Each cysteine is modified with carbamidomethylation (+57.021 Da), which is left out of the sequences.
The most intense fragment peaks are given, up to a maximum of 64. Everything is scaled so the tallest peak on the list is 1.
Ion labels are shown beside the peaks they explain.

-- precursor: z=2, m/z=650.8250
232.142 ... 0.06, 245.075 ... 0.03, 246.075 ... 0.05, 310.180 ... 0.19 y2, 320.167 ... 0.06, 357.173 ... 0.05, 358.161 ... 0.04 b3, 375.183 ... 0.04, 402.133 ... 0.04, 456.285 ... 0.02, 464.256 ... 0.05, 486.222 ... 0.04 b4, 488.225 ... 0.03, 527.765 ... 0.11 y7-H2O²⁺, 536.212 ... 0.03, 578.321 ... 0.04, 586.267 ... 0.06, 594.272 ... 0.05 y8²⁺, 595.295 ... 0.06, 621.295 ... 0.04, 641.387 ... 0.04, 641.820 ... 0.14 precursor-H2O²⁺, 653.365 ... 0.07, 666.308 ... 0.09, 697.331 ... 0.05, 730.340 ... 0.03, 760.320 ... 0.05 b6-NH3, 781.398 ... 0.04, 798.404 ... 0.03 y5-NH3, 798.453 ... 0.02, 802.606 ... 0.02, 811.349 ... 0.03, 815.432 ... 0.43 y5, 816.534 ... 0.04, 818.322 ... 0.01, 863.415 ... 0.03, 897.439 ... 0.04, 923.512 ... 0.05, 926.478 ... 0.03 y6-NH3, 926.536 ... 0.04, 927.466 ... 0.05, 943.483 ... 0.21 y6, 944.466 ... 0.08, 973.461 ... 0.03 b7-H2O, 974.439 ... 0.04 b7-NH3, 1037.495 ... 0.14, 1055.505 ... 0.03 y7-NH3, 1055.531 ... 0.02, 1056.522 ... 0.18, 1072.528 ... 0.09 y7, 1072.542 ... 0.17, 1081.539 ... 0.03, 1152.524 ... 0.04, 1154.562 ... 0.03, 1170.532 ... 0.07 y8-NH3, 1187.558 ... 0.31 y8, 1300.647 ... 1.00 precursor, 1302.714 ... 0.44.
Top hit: LDEQYQK(hib)YK - good, 90%
PTMs: hydroxyisobutyrylation on K7
Molecular formula: C59H89N13O20
Precursor error: +0.6 ppm
Explained intensity: 54%
Protein: Prefoldin subunit 3 (Vbp1, P61759)
Protein's organism: Mus musculus

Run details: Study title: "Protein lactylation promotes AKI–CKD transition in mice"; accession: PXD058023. Taxon: Mus musculus. Sample conditions: material: kidney. The proteins were cleaved with trypsin. Data acquired on timsTOF Pro. Fragments with a clear isotope pattern were recalculated as singly charged ions.